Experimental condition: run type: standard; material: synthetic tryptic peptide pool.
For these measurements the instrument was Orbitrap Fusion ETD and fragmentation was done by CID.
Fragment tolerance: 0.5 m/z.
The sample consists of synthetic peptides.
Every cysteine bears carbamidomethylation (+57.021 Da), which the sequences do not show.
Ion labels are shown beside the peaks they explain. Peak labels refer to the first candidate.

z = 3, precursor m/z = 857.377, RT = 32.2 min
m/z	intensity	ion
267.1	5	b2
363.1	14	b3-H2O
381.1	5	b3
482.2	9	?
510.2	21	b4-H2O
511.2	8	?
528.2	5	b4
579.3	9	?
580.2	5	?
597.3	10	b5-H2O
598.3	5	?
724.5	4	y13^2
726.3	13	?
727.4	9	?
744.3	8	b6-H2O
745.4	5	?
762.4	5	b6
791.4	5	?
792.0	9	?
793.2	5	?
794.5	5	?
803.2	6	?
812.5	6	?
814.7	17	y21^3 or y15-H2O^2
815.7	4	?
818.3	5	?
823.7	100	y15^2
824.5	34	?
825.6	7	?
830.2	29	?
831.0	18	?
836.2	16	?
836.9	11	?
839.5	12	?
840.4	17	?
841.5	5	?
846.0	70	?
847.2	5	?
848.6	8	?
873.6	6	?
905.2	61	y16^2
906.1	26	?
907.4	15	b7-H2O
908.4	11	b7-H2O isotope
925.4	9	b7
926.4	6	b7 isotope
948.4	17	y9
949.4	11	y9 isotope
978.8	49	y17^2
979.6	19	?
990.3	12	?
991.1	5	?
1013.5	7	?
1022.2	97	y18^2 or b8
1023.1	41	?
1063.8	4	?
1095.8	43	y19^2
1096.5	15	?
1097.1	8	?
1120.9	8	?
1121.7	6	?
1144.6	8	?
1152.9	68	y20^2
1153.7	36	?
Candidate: EHNFSFYPTFQSHPNSSM[+15.9949]PGSR (good, 90%)
Mods: oxidation on M18
Chemical formula: C113H156N32O36S
Calculated monoisotopic mass: 2569.1081 Da
Bond coverage: 8 of 21
Precursor neutral mass: 2569.109 Da
Residues whose order the peaks leave open: E1-H2, P8-T9, F10-H13, P14-R22